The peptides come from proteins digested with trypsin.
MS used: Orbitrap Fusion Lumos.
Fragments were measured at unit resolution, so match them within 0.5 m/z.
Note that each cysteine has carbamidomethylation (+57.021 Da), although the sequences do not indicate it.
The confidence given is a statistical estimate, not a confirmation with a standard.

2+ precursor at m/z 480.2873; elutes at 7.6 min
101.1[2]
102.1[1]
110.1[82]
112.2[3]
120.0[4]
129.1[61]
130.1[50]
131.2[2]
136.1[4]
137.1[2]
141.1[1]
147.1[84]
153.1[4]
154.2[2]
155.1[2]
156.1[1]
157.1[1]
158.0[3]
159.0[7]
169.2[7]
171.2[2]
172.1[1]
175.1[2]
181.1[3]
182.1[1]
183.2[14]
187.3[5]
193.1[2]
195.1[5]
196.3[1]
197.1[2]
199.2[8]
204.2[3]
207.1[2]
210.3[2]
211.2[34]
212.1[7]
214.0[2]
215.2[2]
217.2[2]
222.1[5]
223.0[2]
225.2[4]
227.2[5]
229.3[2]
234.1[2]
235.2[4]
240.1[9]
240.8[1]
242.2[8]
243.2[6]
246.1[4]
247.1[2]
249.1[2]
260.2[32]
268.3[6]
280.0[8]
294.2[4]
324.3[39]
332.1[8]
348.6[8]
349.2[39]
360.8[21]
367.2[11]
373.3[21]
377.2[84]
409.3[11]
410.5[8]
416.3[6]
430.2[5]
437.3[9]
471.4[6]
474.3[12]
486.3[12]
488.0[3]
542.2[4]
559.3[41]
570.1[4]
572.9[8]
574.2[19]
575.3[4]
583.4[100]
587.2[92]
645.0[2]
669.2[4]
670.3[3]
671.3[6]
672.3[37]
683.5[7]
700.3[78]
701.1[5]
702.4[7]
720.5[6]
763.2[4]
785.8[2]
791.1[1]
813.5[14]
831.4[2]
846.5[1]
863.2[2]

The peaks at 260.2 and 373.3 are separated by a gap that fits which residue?
Gap 113.1: leucine or isoleucine (L/I), residue mass 113.1.

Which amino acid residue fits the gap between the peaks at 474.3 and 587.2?
The two peaks differ by 112.9; this matches leucine or isoleucine (L/I), residue mass 113.1.

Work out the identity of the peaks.
147.1,y1 +K
260.2,y2 +L
373.3,y3 +I
486.3,y4 +L
583.4,y5 +P
720.5,y6 +H
360.8,y6 2+
240.1,b2 +(pyro)-QQ
377.2,b3 +H
474.3,b4 +P
587.2,b5 +L
700.3,b6 +I
813.5,b7 +L
129.1,y1-H2O
242.2,y2-H2O
222.1,b2-H2O
349.2,a3
110.1,immonium H
701.1,b6 13C

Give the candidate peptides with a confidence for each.
1. (pyro)-QQHPLILK [0.99]

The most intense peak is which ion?
m/z 583.4 is due to y5, that is, the last 5 residues (PLILK), charge 1+.